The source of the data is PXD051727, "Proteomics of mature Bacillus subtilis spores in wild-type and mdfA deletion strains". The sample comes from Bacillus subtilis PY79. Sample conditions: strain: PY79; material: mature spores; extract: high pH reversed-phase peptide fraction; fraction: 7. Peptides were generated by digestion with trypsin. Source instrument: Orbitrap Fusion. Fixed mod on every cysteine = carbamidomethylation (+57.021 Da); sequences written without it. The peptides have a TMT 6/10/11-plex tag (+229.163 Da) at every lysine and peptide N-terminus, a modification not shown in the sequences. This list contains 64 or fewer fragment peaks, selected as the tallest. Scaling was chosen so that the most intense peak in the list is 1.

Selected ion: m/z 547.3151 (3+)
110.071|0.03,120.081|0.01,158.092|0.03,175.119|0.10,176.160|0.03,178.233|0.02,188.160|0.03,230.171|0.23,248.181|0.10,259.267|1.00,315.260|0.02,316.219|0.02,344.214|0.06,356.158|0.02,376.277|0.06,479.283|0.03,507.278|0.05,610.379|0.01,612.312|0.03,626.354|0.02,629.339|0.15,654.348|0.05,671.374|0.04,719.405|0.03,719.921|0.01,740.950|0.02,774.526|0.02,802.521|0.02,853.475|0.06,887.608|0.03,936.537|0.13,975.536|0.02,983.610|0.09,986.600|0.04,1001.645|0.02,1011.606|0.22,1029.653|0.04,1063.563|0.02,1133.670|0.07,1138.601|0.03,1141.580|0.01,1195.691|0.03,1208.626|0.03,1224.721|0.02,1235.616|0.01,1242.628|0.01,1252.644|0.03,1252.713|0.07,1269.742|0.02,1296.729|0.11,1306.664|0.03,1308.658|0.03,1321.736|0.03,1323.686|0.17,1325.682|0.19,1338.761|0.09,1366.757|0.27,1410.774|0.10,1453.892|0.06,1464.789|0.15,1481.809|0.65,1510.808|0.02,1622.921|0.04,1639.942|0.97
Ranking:
- NYFKPSGNVR | high
Elemental formula: C69[13C]8H120N18[15N]2O19; Calculated mass: 1638.9248 Da; Mass error: -0.8 ppm; Explained intensity: 45%; Bond coverage: 8 of 9; Species: Bacillus subtilis
Interpreted peaks:
m/z 120.08: F immonium
m/z 158.09: y1-NH3
m/z 175.12: y1
m/z 230.17: cleaved tag
m/z 316.22: a1
m/z 344.21: b1
m/z 356.16: int. PSGN
m/z 479.28: a2
m/z 507.28: b2
m/z 612.31: y6-NH3
m/z 626.35: a3
m/z 629.34: y6
m/z 654.35: b3
m/z 983.61: a4
m/z 986.60: y7
m/z 1011.61: b4
m/z 1133.67: y8
m/z 1195.69: b6
m/z 1224.72: a7
m/z 1252.71: b7
m/z 1296.73: y9
m/z 1338.76: a8
m/z 1366.76: b8
m/z 1639.94: parent